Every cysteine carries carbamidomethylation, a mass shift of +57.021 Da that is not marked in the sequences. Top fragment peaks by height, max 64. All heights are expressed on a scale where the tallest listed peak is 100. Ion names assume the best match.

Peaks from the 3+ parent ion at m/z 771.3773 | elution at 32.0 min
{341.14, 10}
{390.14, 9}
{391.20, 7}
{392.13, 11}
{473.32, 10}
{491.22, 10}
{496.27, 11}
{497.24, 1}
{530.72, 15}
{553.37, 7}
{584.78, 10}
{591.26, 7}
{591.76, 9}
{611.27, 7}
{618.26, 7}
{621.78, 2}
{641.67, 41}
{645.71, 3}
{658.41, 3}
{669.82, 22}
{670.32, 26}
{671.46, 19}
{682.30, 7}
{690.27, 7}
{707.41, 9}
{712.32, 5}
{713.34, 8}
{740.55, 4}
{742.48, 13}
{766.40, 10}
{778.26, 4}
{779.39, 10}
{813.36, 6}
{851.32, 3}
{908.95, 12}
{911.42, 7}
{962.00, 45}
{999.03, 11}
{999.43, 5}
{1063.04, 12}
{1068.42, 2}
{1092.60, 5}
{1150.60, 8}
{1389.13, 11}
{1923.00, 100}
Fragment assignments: y4 473.32, y6 671.46, y7 742.48, y18 1923.00, y18^2+ 962.00, y18^3+ 641.67, b3 390.14
Shortlist: {"[Acetyl]-M[Oxidation]EAPPDSNQNEDALAVVAVKR": "weak"}
Observed mass: 2311.110 Da

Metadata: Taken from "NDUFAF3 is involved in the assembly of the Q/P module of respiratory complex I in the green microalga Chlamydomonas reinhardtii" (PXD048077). Organism: Chlamydomonas reinhardtii. Purified mitochondria lysed in DDM/Triton buffer; FLAG or Protein G (anti-TYKY) immunoprecipitation; eluates reduced, alkylated, trypsin digested; nanoElute 2 on Aurora C18 column, 70 min gradient, TIMS-TOF Pro 2, DDA. Experimental condition: material: purified mitochondria; extract: immunoprecipitation eluate. The digestion used trypsin. Recorded on Q Exactive.